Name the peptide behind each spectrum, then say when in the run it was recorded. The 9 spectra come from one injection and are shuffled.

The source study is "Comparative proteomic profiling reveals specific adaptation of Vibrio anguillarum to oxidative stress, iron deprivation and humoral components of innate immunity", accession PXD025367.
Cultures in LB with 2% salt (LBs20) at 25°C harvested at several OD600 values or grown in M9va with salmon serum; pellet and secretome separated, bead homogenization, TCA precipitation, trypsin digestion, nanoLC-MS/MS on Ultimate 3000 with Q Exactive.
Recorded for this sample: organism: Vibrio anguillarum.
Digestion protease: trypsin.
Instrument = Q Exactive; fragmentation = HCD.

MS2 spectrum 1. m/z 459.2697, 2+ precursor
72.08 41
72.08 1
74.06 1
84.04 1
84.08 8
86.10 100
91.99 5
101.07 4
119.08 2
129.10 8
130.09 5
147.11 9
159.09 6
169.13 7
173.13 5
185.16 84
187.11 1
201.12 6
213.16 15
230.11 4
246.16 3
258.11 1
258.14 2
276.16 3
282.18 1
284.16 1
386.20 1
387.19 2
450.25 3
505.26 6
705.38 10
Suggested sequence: LVSLTQEK (confidence 95%)
Peak annotations:
147.11  y1
276.16  y2
505.26  y4
705.38  y6
213.16  b2
129.10  y1-H2O
130.09  y1-NH3
258.14  y2-H2O
386.20  y3-H2O
387.19  y3-NH3
282.18  b3-H2O
185.16  a2
173.13  int(SL-CO)
187.11  int(VS)
201.12  int(SL)
230.11  int(TQ)
258.11  int(QE)
72.08  imm. V
74.06  imm. T
84.04  imm. E-H2O
84.08  imm. K-NH3
86.10  imm. L/I
101.07  imm. Q
Elution time: 15.4 minutes

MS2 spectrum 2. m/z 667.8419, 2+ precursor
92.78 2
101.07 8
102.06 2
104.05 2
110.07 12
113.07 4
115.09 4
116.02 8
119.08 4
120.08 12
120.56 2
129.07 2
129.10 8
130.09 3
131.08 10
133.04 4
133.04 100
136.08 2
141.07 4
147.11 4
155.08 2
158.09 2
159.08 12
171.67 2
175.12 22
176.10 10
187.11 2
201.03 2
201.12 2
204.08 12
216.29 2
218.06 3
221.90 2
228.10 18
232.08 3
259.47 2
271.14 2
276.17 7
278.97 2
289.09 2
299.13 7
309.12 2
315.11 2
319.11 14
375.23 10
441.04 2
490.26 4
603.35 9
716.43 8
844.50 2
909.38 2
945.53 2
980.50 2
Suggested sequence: TGC[+57.0215]ATQIIDVTR (confidence 99%)
Peak annotations:
175.12  y1
276.17  y2
375.23  y3
490.26  y4
603.35  y5
716.43  y6
844.50  y7
945.53  y8
159.08  b2
319.11  b3
158.09  y1-NH3
141.07  b2-H2O
131.08  a2
289.09  int(GC[+57.0215]A)
101.07  imm. Q
133.04  imm. C(cam)
Elution time: 20.6 minutes

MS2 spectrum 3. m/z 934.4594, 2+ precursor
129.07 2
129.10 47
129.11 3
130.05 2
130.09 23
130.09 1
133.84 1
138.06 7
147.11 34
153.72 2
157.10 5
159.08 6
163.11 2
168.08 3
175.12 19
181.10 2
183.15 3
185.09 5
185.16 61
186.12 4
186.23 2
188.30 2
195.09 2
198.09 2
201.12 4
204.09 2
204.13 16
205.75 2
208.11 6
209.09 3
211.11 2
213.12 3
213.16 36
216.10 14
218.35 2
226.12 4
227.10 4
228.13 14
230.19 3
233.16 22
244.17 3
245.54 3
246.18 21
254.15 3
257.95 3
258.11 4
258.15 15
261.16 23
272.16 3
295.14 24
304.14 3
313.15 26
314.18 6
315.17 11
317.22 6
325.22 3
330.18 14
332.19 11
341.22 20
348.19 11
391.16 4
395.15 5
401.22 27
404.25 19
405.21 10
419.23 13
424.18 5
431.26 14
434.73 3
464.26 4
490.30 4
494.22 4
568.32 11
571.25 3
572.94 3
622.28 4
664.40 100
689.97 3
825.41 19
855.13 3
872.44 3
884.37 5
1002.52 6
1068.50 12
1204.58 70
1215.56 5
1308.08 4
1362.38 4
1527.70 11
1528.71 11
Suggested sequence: LVQPSQFGGEPC[+57.0215]HVQGK (confidence 99%)
Peak annotations:
147.11  y1
204.13  y2
332.19  y3
431.26  y4
568.32  y5
825.41  y7
1068.50  y10
1215.56  y11
1527.70  y14
213.16  b2
341.22  b3
129.10  y1-H2O
130.09  y1-NH3
186.12  y2-H2O
314.18  y3-H2O
315.17  y3-NH3
185.16  a2
295.14  int(QPS-H2O)
313.15  int(QPS)
391.16  int(FGGE)
395.15  int(PC[+57.0215]H)
494.22  int(PC[+57.0215]HV)
622.28  int(PC[+57.0215]HVQ)
1528.71  y14 M+1
Elution time: 16.0 minutes

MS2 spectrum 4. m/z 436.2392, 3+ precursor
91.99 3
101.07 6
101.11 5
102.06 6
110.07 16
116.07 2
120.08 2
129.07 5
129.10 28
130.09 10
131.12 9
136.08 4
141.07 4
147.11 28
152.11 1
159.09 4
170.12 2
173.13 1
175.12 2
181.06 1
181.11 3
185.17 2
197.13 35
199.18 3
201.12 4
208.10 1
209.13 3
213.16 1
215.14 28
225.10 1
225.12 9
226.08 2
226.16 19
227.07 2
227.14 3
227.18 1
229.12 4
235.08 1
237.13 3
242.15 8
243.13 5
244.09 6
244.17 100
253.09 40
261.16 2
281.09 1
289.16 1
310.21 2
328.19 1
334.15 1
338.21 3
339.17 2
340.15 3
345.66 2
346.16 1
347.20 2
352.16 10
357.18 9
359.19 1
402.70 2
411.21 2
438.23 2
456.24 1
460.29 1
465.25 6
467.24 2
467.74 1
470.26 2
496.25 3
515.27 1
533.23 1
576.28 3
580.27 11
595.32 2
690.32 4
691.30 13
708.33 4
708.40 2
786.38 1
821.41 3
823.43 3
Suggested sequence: ELLQDLVHDPK (confidence 99%)
Peak annotations:
147.11  y1
244.17  y2
359.19  y3
496.25  y4
595.32  y5
708.40  y6
823.43  y7
243.13  b2
129.10  y1-H2O
130.09  y1-NH3
226.16  y2-H2O
227.14  y2-NH3
289.16  y5-H2O^2+
467.74  y8-NH3^2+
225.12  b2-H2O
338.21  b3-H2O
102.06  a1
215.14  a2
185.17  int(LV-CO)
199.18  int(LL-CO)
201.12  int(DL-CO)
213.16  int(LV)
225.10  int(HD-CO)
227.18  int(LL)
229.12  int(DL)
237.13  int(VH)
242.15  int(LQ)
244.09  int(QD)
253.09  int(HD)
328.19  int(DLV)
352.16  int(VHD)
357.18  int(LQD)
456.24  int(QDLV)
465.25  int(DLVH)
470.26  int(LLQD)
101.07  imm. Q
101.11  imm. K
110.07  imm. H
Elution time: 24.0 minutes

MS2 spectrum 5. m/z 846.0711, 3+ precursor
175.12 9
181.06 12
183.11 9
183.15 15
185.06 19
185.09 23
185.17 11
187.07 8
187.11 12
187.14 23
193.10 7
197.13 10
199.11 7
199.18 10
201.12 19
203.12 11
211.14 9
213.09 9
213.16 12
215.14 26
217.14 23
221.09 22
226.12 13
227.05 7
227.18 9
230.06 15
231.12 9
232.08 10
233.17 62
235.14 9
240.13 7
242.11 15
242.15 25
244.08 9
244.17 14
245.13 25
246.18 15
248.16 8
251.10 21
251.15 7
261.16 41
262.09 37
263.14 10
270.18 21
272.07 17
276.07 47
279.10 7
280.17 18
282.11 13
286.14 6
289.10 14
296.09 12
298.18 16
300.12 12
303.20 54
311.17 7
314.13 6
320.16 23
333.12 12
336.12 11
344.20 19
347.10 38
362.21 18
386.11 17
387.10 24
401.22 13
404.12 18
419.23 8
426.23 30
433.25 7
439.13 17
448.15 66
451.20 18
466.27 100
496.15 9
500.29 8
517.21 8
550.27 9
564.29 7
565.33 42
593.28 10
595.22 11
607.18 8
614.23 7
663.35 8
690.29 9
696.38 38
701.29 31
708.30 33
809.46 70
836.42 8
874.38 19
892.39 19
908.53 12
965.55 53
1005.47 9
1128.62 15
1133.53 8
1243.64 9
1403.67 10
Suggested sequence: FLTC[+57.0215]ADPSLQC[+57.0215]DYGVIMVYGVK (confidence 99%)
Peak annotations:
246.18  y2
303.20  y3
466.27  y4
565.33  y5
696.38  y6
809.46  y7
908.53  y8
965.55  y9
1128.62  y10
1243.64  y11
1403.67  y12
261.16  b2
362.21  b3
593.28  b5
708.30  b6
892.39  b8
1005.47  b9
1133.53  b10
344.20  b3-H2O
690.29  b6-H2O
874.38  b8-H2O
233.17  a2
270.18  int(GVI)
280.17  int(PSL-H2O)
282.11  int(DPS-H2O)
298.18  int(PSL)
300.12  int(DPS)
320.16  int(YGV)
333.12  int(TC[+57.0215]A)
336.12  int(DYG)
347.10  int(C[+57.0215]AD)
401.22  int(GVIM)
404.12  int(QC[+57.0215]D)
419.23  int(VYGV)
426.23  int(PSLQ)
433.25  int(YGVI)
439.13  int(C[+57.0215]DY)
448.15  int(TC[+57.0215]AD)
451.20  int(MVYG)
496.15  int(C[+57.0215]DYG)
517.21  int(LQC[+57.0215]D)
701.29  int(PSLQC[+57.0215]D)
Elution time: 50.3 minutes

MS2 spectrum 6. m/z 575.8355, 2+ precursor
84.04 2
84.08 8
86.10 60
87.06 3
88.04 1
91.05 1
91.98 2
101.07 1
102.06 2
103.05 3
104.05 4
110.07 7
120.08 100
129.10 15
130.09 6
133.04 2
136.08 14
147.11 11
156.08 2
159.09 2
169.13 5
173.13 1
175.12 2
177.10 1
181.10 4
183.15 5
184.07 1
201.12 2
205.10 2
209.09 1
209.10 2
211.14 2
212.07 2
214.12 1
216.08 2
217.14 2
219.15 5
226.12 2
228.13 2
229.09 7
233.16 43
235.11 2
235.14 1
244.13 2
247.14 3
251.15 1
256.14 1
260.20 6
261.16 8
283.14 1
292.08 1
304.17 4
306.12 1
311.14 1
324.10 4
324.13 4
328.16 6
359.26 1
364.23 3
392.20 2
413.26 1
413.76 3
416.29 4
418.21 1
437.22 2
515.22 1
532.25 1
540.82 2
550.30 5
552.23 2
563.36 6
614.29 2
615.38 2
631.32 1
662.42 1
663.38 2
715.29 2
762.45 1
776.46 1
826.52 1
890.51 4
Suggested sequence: FINNVFGVIK (confidence 99%)
Peak annotations:
147.11  y1
260.20  y2
359.26  y3
416.29  y4
563.36  y5
662.42  y6
776.46  y7
890.51  y8
261.16  b2
129.10  y1-H2O
130.09  y1-NH3
233.16  a2
177.10  int(FG-CO)
205.10  int(FG)
214.12  int(NV)
219.15  int(VF-CO)
228.13  int(IN)
229.09  int(NN)
247.14  int(VF)
304.17  int(VFG)
328.16  int(NNV)
418.21  int(NVFG)
84.08  imm. K-NH3
86.10  imm. L/I
87.06  imm. N
120.08  imm. F
Likely also present: ILHADIVFVFC[+57.0215]M[+15.9949]NK (3+), giving b3 364.23, b5 550.30, b6 663.38, y5 715.29, b7 762.45
Elution time: 34.9 minutes

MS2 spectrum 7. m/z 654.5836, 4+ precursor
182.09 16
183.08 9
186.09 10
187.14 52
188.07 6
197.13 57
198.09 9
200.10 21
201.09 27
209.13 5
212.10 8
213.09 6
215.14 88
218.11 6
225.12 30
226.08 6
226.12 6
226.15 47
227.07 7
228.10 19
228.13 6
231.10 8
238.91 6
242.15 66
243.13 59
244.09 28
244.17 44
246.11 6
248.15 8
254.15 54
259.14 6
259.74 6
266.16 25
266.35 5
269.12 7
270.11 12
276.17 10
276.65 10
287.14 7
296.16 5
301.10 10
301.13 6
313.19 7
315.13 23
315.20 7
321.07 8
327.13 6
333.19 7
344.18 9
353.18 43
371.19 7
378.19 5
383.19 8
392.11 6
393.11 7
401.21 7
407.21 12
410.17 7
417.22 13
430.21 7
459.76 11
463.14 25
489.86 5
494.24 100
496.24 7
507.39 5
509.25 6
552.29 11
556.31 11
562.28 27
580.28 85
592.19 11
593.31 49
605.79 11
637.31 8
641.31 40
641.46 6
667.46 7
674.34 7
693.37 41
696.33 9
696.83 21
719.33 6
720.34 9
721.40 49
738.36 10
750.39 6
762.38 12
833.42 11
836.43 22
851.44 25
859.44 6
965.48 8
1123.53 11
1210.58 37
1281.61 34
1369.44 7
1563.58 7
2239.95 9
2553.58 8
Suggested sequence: HKGDAAIGTLELQASGTEDKVSMTR (confidence 99%)
Peak annotations:
276.17  y2
407.21  y3
494.24  y4
593.31  y5
721.40  y6
836.43  y7
965.48  y8
1123.53  y10
562.28  y10^2+
1210.58  y11
605.79  y11^2+
1281.61  y12
641.31  y12^2+
266.16  b2
509.25  b5
580.28  b6
693.37  b7
750.39  b8
851.44  b9
259.14  y2-NH3
696.33  y13-H2O^2+
696.83  y13-NH3^2+
248.15  b2-H2O
833.42  b9-H2O
417.22  b9-H2O^2+
552.29  a6
228.10  int(SGT-H2O)
242.15  int(AIG)
244.09  int(GDA)
246.11  int(SGT)
269.12  int(QAS-H2O)
287.14  int(QAS)
313.19  int(LQA)
315.13  int(GDAA)
344.18  int(TLE)
353.18  int(ELQ-H2O)
371.19  int(ELQ)
401.21  int(GTLE)
Likely also present: C[+57.0215]C[+57.0215]AAEDQAAC[+57.0215]FTEEAPK (3+), giving y2 244.17, y3 315.20, b2 321.07, b3 392.11, b4 463.14, b5 592.19, y6 674.34
Elution time: 19.3 minutes

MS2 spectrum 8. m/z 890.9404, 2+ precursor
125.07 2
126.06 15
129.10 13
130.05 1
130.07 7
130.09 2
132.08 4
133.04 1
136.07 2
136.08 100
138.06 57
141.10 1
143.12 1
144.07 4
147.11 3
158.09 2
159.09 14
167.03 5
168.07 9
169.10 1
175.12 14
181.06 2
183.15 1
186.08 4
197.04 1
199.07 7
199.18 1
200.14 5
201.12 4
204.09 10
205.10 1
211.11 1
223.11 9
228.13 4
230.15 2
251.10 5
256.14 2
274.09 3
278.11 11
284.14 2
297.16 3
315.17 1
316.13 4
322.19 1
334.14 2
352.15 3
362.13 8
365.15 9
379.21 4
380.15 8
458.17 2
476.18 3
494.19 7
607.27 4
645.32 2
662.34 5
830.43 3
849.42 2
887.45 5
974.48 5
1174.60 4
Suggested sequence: [+42.0106]-SSYNISLSGPAPWGFR (confidence 99%)
Peak annotations:
175.12  y1
322.19  y2
379.21  y3
662.34  y5
830.43  y7
887.45  y8
974.48  y9
1174.60  y11
130.05  b1
380.15  b3
494.19  b4
607.27  b5
158.09  y1-NH3
645.32  y5-NH3
199.07  b2-H2O
362.13  b3-H2O
476.18  b4-H2O
352.15  a3
141.10  int(PA-CO)
169.10  int(PA)
200.14  int(NI-CO)
201.12  int(IS)
205.10  int(GF)
223.11  int(SY-CO)
228.13  int(NI)
251.10  int(SY)
256.14  int(PW-CO)
278.11  int(YN)
284.14  int(PW)
297.16  int(NIS-H2O)
315.17  int(NIS)
365.15  int(SYN)
136.08  imm. Y
159.09  imm. W
Elution time: 56.3 minutes

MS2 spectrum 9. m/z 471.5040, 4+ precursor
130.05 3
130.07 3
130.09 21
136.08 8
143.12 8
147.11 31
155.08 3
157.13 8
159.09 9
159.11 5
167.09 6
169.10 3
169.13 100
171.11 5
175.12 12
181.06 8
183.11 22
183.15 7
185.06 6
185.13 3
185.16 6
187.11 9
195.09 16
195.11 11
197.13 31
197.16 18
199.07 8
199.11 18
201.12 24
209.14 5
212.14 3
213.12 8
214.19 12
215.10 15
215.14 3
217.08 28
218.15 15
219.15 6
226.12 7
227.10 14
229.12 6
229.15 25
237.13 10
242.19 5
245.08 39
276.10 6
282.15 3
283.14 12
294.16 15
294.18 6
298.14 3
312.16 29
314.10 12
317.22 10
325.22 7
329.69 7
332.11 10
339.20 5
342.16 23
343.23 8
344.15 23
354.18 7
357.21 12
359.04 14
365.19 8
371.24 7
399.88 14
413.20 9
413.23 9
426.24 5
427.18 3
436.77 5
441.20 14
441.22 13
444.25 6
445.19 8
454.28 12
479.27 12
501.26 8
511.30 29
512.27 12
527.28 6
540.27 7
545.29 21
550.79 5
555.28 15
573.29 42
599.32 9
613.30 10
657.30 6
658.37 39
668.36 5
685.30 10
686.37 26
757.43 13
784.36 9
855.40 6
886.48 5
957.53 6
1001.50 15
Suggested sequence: KIDSELPVDEVFGHVAK (confidence 99%)
Peak annotations:
147.11  y1
218.15  y2
317.22  y3
159.11  y3^2+
454.28  y4
511.30  y5
658.37  y6
329.69  y6^2+
757.43  y7
886.48  y8
1001.50  y9
501.26  y9^2+
550.79  y10^2+
599.32  y11^2+
399.88  y11^3+
242.19  b2
357.21  b3
444.25  b4
573.29  b5
686.37  b6
130.09  y1-NH3
201.12  y2-NH3
339.20  b3-H2O
426.24  b4-H2O
555.28  b5-H2O
668.36  b6-H2O
214.19  a2
545.29  a5
294.16  int(GHV)
312.16  int(PVD)
314.10  int(DSE-H2O)
332.11  int(DSE)
342.16  int(FGH)
344.15  int(VDE)
365.19  int(GHVA)
441.20  int(PVDE)
441.22  int(VFGH)
445.19  int(IDSE)
540.27  int(PVDEV)
Elution time: 27.2 minutes